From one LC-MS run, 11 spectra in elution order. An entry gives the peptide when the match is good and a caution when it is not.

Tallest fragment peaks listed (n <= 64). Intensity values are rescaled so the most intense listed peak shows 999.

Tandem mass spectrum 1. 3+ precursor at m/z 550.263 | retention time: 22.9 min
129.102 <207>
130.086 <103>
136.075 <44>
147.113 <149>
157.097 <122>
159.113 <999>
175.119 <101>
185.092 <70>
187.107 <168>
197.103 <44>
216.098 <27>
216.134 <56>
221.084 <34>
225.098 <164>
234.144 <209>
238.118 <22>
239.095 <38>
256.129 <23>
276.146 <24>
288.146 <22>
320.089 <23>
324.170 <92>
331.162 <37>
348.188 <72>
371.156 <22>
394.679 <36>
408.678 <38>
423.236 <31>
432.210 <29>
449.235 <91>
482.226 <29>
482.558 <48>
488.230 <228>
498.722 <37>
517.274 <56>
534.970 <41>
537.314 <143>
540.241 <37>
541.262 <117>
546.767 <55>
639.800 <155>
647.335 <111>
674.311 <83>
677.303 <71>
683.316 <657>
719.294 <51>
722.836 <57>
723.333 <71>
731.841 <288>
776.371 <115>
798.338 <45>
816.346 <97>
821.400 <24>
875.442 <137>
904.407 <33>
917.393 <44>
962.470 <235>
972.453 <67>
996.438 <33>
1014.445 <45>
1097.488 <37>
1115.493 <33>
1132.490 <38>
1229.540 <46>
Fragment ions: y1 +K 147.11, y2 +S 234.14, y3 +N 348.19, y4 +T 449.24, y6 +PT 647.34, y6(2+) 324.17, y8 +SS 821.40, y10(2+) +RD 546.77, y12(2+) +AD 639.80, y13(2+) +S 683.32, y14(2+) +P 731.84, y14(3+) 488.23, b2 +SV 187.11, y1-H2O 129.10, y1-NH3 130.09, y2-H2O 216.13, y3-NH3 331.16, y4-NH3 432.21, y13-H2O(2+) 674.31, y14-H2O(2+) 722.84, y14-NH3(2+) 723.33, a2 159.11, int PS-CO 157.10, int PS 185.09, int TN 216.10, int PSA-H2O 238.12, int PSA 256.13, int PSAD 371.16
Putative IDs:
  SVPSADRDSSPTTNSK	0.99
Mods: none
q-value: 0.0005
Protein: Eukaryotic translation initiation factor 4E transporter (EIF4ENIF1, Q9NRA8)
Measured neutral mass: 1647.767 Da
Termini: one end was not made by the enzyme

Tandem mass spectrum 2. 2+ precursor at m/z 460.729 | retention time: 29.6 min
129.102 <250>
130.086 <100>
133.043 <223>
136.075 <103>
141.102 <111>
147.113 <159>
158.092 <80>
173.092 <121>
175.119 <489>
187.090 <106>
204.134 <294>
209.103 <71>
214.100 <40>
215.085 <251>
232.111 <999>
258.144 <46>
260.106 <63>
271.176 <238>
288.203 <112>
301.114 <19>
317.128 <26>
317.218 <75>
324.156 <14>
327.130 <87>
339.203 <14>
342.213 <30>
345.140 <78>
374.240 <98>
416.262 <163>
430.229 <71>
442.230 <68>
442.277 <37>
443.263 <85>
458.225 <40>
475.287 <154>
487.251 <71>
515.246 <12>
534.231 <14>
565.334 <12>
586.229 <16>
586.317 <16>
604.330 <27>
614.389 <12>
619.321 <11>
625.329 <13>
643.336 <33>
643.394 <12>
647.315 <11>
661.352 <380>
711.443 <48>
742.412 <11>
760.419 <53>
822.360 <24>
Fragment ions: y1 +K 147.11, y2 +G 204.13, y3 +I 317.22, y4 +G 374.24, y5 +T 475.29, y6 +E 604.33, y7 +G 661.35, y8 +V 760.42, b2 +C[+57.0215]V 260.11, b3 +G 317.13, y1-H2O 129.10, y1-NH3 130.09, y6-H2O 586.32, y7-H2O 643.34, y8-H2O 742.41, b6-H2O 586.23, a1 133.04, a2 232.11, int GETG 345.14
Putative IDs:
  C[+57.0215]VGETGIGK	0.95
Mods: carbamidomethylation on C1
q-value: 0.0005
Measured neutral mass: 919.443 Da
Termini: one end was not made by the enzyme

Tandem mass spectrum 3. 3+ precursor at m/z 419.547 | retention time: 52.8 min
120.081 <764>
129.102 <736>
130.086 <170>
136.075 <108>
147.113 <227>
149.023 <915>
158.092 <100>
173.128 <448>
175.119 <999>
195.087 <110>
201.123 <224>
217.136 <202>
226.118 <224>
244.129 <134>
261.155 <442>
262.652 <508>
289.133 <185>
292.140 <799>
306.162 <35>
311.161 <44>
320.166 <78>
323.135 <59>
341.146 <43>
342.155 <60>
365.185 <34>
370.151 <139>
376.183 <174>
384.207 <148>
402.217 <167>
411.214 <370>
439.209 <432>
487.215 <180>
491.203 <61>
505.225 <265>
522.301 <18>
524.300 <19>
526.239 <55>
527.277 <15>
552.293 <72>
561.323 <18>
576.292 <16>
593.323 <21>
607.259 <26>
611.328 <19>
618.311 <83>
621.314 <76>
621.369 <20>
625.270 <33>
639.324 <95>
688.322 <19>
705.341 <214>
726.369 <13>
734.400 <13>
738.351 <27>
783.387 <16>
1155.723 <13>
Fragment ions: y1 +K 147.11, y2 +N 261.16, y3 +D 376.18, y4 +E 505.23, y5 +I 618.31, y6 +S 705.34, b3 +PGH 292.14, b4 +F 439.21, b5 +I 552.29, b6 +S 639.32, b6(2+) 320.17, y1-H2O 129.10, y1-NH3 130.09, y2-NH3 244.13, y4-H2O 487.22, b6-H2O 621.31, b6-H2O(2+) 311.16, b7-H2O 734.40, a4 411.21, a5 524.30, a6 611.33, int IS-CO 173.13, int GH 195.09, int IS 201.12, int GHF 342.16, imm. F 120.08
Putative IDs:
  PGHFISIEDNK	0.99
Mods: none
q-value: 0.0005
Protein: Mitochondrial tRNA-specific 2-thiouridylase 1 (TRMU, O75648)
Measured neutral mass: 1255.619 Da

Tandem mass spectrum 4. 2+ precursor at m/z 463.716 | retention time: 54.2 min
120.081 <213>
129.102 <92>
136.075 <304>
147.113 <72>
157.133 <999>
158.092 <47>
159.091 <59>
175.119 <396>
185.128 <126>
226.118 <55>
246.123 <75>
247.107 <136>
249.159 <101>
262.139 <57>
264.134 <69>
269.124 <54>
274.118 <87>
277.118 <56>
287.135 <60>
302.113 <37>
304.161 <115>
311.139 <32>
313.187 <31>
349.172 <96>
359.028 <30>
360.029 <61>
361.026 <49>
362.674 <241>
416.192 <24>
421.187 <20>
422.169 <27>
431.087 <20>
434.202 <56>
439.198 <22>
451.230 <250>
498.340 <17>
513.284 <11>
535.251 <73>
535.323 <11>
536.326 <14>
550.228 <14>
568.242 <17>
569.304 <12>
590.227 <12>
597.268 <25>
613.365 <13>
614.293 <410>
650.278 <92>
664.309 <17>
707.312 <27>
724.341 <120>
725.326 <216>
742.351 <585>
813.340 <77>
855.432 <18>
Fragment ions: y1 +K 147.11, y2 +D 262.14, y3 +S 349.17, y4 +W 535.25, y5 +D 650.28, y6 +Y 813.34, y1-H2O 129.10, a2 249.16, imm. Y 136.08, imm. W 159.09
Putative IDs:
  LYDWSDK	0.95
Mods: none
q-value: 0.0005
Measured neutral mass: 925.417 Da
Termini: one end was not made by the enzyme

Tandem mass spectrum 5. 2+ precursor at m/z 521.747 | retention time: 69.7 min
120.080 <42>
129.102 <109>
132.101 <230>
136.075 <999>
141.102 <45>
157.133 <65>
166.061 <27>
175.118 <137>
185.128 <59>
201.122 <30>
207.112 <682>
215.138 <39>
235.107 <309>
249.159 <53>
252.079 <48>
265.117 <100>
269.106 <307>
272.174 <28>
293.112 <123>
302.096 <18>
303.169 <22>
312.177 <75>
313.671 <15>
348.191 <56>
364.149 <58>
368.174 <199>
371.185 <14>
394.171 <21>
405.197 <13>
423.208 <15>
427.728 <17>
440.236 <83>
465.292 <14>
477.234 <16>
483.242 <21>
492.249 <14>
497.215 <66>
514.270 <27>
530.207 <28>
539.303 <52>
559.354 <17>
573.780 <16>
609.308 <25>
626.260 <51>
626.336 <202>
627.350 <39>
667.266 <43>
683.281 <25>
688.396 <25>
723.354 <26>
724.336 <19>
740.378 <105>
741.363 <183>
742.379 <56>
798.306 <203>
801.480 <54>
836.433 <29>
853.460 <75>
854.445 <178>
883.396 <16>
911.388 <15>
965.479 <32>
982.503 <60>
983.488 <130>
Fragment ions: y1 +L 132.10, b2 +MH 269.11, b3 +V 368.17, b4 +E 497.22, b5 +E 626.26, b6 +G 683.28, b7 +D 798.31, b8 +I 911.39, a8 883.40
Putative IDs:
  MHVEEGDIL	0.99
Mods: none
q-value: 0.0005
Protein: Volume-regulated anion channel subunit LRRC8E (LRRC8E, Q6NSJ5)
Measured neutral mass: 1041.479 Da
Termini: one end was not made by the enzyme

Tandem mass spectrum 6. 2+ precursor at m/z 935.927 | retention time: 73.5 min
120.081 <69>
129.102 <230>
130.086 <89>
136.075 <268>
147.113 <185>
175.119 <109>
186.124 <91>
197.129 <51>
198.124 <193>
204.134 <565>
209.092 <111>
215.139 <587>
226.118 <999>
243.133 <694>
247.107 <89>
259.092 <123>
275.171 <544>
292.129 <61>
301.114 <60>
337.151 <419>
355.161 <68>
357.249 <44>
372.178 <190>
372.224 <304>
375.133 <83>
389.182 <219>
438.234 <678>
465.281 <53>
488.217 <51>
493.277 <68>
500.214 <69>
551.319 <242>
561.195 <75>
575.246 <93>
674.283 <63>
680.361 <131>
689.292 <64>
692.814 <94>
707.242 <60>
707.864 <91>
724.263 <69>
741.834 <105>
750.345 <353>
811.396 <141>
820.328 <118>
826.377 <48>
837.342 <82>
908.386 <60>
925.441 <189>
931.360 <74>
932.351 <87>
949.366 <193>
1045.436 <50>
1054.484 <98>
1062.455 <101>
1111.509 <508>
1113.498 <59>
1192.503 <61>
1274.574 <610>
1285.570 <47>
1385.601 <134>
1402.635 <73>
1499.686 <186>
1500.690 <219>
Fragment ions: y1 +K 147.11, y2 +G 204.13, y3 +A 275.17, y4 +Y 438.23, y5 +I 551.32, y6 +E 680.36, y7 +M 811.40, y8 +N 925.44, y9 +E 1054.48, y10 +G 1111.51, y11 +Y 1274.57, y12 +Q 1402.64, y13 +P 1499.69, y13(2+) 750.35, b2 +LE 243.13, b3 +E 372.18, y1-H2O 129.10, y1-NH3 130.09, y2-H2O 186.12, y12-NH3 1385.60, y12-H2O(2+) 692.81, y13-NH3(2+) 741.83, a2 215.14, int PQ-CO 198.12, int PQ 226.12, int EE 259.09, int QY 292.13, int GEN 301.11, int EPQ-H2O 337.15, int EPQ 355.16, int ENM 375.13, int PQY 389.18, int NMEI 488.22, int PQYGE 575.25, int PQYGEN 689.29, imm. Y 136.08, y13 isotope 1500.69
Putative IDs:
  LEEPQYGENMEIYAGK	0.99
Mods: none
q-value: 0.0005
Measured neutral mass: 1869.839 Da
Termini: one end was not made by the enzyme

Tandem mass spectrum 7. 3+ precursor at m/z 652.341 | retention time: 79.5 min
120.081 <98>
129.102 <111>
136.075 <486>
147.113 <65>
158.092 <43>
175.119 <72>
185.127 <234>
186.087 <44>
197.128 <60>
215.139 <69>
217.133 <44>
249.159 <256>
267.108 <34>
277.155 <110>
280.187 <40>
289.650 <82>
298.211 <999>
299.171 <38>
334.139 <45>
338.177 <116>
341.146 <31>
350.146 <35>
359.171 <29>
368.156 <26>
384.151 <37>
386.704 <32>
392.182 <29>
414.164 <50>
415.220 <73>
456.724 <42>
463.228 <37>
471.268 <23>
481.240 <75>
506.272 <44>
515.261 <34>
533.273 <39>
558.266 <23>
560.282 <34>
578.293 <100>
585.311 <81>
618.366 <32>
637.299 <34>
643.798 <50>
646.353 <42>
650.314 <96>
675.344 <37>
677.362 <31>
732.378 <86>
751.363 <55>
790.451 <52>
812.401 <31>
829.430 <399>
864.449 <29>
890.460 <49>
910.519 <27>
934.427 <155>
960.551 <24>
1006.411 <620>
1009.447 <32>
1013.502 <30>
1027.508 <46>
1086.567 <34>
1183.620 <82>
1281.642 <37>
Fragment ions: y1 +R 175.12, y4 +AQP 471.27, y5 +N 585.31, y6 +F 732.38, y7 +P 829.43, y7(2+) 415.22, y10 +SGL 1086.57, y11 +P 1183.62, b2 +EH 267.11, b3 +T 368.16, b4 +L 481.24, b5 +P 578.29, b5(2+) 289.65, b6 +P 675.34, b6(2+) 338.18, b7(2+) +P 386.70, b10 +PSG 1013.50, y1-NH3 158.09, y7-NH3 812.40, b3-H2O 350.15, b4-H2O 463.23, b5-H2O 560.28, int PFN 359.17, int PPPPSG 533.27, int PFNAQ 558.27, imm. F 120.08
Putative IDs:
  EHTLPPPPSGLPFNAQPR	0.99
Mods: none
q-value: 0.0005
Measured neutral mass: 1954.001 Da
Termini: one end was not made by the enzyme

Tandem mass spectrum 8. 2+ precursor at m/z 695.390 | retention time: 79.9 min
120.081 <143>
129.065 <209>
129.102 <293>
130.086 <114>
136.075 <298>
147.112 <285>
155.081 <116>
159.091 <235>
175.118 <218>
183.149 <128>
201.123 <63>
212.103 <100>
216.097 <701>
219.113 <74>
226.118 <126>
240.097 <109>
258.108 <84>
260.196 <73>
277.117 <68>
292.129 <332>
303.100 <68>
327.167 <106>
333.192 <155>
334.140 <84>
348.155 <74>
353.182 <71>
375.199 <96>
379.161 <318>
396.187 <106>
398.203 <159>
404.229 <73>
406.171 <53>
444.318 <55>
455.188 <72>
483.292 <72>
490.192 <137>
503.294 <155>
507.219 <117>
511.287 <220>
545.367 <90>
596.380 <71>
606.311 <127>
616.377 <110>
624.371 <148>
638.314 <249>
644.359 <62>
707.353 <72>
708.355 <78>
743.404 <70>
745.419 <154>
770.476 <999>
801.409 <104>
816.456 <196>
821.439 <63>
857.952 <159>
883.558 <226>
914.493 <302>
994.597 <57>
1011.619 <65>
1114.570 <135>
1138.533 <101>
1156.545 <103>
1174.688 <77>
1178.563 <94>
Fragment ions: y1 +K 147.11, y2 +L 260.20, y4 +AL 444.32, y5 +T 545.37, y7 +PQ 770.48, y8 +I 883.56, y9 +Q 1011.62, y10 +Y 1174.69, b2 +TN 216.10, b3 +Y 379.16, b4 +Q 507.22, y1-H2O 129.10, y1-NH3 130.09, y9-NH3 994.60, b4-NH3 490.19, int PQT 327.17, int PQTA 398.20, int NYQ 406.17, int PQTAL 511.29, int PQTALL 624.37, imm. Y 136.08
Putative IDs:
  TNYQIPQTALLK	0.99
Mods: none
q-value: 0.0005
Protein: Vacuolar protein sorting-associated protein 52 homolog (VPS52, Q8N1B4)
Measured neutral mass: 1388.765 Da
Termini: one end was not made by the enzyme

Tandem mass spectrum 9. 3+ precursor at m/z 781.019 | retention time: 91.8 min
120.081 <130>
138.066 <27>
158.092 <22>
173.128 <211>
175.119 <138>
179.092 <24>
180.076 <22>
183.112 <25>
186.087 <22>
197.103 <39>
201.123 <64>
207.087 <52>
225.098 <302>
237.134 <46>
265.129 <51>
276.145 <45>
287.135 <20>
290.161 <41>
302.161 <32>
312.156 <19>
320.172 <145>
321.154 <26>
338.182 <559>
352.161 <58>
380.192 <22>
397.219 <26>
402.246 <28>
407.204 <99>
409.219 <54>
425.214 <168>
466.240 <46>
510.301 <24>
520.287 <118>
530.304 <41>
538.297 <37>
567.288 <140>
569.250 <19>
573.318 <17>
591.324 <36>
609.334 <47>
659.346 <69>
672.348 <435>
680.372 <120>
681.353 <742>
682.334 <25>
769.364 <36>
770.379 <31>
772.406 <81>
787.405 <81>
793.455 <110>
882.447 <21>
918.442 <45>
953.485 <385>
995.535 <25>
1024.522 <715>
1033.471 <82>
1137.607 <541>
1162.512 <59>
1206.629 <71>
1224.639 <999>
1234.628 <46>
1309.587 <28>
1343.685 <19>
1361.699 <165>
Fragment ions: y1 +R 175.12, y3 +NI 402.25, y4 +Q 530.30, y5 +E 659.35, y6 +Q 787.41, y7 +M 918.44, y8 +D 1033.47, y9 +E 1162.51, y10 +F 1309.59, b2 +LS 201.12, y1-NH3 158.09, y6-NH3 770.38, b2-H2O 183.11, b3-H2O 312.16, a2 173.13, imm. F 120.08
Putative IDs:
  LSEMDVTGQAFEDMQEQNIR	0.90
Mods: none
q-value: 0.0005
Measured neutral mass: 2340.035 Da
Termini: one end was not made by the enzyme

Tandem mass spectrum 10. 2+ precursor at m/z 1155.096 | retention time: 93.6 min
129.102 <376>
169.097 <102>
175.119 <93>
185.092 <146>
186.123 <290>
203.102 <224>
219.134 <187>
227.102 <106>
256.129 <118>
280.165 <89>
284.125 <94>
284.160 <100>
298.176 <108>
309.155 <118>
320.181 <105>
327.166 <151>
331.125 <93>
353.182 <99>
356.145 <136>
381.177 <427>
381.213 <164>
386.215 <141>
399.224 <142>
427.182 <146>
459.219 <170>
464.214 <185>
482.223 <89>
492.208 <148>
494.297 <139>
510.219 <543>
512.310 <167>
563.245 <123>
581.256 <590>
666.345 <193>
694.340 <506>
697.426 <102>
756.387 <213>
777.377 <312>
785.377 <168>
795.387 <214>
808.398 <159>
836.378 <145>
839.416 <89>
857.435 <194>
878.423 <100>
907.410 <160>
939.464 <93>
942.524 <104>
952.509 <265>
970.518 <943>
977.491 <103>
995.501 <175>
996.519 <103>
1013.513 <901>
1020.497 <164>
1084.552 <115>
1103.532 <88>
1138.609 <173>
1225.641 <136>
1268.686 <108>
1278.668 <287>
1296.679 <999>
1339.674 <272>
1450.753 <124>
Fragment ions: y2 +TV 219.13, y3 +T 320.18, y10 1013.51, y11 +A 1084.55, y14 +PAS 1339.67, b4 331.13, b5 +K 459.22, b8 +PSL 756.39, b9 +T 857.44, b10 +L 970.52, b12 +PA 1138.61, b13 +S 1225.64, b14 +A 1296.68, b16 +PG 1450.75, b21(2+) 995.50, b10-H2O 952.51, b14-H2O 1278.67, a10 942.52, a14 1268.69, int PAS 256.13, int PSL-H2O 280.17, int GPE 284.13, int PSL 298.18, int PASA 327.17, int PEE 356.15, int PGPE 381.18, int PSLT 399.22, int PEEA 427.18, int PGPEE 510.22, int PSLTL 512.31, int PGPEEA 581.26
Putative IDs:
  GSEGKPSLTLPASAPGPEEALTTV	0.90
Mods: none
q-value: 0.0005
Protein: Protein PRRC2A (PRRC2A, P48634)
Measured neutral mass: 2308.177 Da
Termini: one end was not made by the enzyme

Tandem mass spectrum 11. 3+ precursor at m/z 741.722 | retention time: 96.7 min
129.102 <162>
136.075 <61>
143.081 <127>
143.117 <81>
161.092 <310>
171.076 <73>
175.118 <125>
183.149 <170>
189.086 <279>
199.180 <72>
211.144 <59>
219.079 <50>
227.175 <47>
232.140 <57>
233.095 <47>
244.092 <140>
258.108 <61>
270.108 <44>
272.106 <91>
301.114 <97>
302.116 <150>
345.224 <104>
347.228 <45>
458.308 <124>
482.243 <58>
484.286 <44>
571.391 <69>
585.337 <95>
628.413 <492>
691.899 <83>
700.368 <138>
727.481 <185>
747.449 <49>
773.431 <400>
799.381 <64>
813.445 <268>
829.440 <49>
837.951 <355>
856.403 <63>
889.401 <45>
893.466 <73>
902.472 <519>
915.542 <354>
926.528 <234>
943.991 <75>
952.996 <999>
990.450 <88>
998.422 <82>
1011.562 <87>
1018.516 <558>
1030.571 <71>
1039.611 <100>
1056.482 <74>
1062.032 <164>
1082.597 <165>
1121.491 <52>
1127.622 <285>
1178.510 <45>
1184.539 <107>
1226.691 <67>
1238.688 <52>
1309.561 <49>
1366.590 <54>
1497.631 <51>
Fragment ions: y3 +SLK 347.23, y4 +H 484.29, y5 +T 585.34, y7 +LD 813.45, y8 +L 926.53, y9 +L 1039.61, b2 +C[+39.9949]K 272.11, b4 +PI 482.24, b7 +SMV 799.38, b8 +G 856.40, b10 +AE 1056.48, b11 +Q 1184.54, y1-H2O 129.10
Putative IDs:
  C[+39.9949]KPISMVGAEQLLLDTHSLK	0.40
  something else	0.60
Measured neutral mass: 2222.144 Da

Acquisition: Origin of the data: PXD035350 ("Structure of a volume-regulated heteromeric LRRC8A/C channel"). The study's record names Homo sapiens and Mus musculus. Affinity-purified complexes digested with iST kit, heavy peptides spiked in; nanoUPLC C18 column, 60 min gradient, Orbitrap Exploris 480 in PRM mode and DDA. Digestion enzyme: trypsin. The data come from Orbitrap Exploris 480.